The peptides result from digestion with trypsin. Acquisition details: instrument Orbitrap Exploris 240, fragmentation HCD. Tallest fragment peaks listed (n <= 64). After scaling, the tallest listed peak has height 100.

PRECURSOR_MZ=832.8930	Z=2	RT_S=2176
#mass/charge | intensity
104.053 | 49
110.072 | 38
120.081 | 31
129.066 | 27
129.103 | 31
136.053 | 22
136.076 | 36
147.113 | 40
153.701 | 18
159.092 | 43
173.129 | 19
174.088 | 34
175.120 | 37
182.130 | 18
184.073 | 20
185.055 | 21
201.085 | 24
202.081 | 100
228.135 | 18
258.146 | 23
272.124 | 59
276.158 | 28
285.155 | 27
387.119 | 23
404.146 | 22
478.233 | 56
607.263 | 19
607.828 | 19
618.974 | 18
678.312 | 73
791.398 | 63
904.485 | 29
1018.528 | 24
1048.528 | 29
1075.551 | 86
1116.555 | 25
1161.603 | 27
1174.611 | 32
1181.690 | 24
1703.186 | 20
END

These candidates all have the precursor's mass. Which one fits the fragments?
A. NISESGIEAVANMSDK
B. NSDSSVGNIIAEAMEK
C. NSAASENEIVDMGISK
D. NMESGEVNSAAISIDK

The answer is B.

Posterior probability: 0.99
Ions assigned: 104.053 [immonium M]; 129.103 [y1-H2O]; 147.113 [y1]; 174.088 [a2]; 184.073 [b2-H2O]; 185.055 [b2-NH3]; 202.081 [b2]; 228.135 [internal NI]; 258.146 [y2-H2O]; 272.124 [internal AEA]; 276.158 [y2]; 285.155 [internal GNI]; 387.119 [b4-NH3]; 404.146 [b4]; 478.233 [y4]; 678.312 [y6]; 791.398 [y7]; 904.485 [y8]; 1018.528 [y9]; 1075.551 [y10]; 1174.611 [y11]